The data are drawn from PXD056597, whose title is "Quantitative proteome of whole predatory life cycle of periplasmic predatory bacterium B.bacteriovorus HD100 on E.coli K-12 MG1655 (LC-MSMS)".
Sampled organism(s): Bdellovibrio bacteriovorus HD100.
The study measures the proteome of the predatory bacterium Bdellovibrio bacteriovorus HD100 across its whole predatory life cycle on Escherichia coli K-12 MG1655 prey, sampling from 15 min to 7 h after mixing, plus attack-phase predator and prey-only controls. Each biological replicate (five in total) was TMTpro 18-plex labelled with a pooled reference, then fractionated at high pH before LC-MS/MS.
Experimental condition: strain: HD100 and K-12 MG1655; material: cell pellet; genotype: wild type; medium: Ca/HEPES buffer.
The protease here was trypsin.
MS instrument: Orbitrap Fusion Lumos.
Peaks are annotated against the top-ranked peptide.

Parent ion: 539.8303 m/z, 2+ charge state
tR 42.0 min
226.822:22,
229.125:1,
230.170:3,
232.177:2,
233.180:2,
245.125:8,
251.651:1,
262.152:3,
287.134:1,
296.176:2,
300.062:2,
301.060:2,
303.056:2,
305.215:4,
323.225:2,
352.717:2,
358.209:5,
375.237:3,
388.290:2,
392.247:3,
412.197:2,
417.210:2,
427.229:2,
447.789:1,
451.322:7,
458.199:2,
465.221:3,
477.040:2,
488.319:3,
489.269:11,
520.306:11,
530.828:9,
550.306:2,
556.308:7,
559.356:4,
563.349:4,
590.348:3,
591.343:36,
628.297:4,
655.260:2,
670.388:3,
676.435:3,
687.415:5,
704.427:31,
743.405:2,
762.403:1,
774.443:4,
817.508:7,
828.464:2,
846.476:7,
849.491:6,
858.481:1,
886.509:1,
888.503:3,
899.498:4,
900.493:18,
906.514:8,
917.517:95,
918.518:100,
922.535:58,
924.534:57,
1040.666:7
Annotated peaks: y2+ = 262.152 | y3+ = 375.237 | y4+ = 488.319 | y5+ = 559.356 | y6+ = 687.415 | b1+ = 392.247 | b2+ = 520.306 | b3+ = 591.343 | b4+ = 704.427 | b5+ = 817.508 | y2-NH3+ = 245.125 | y3-NH3+ = 358.209 | y6-NH3+ = 670.388 | a3+ = 563.349 | a4+ = 676.435 | parent-H2O++ = 530.828 | tag ion = 305.215
Call: [TMTpro]-SQAILSR - 0.99
Mods: a TMTpro tag on the N-terminus
Elemental formula: C40[13C]7H84N12[15N]2O14
Calculated monoisotopic mass: 1077.6467 Da
Share of listed intensity explained: 23%
Bonds covered: 5 of 6
Neutral mass: 1077.646 Da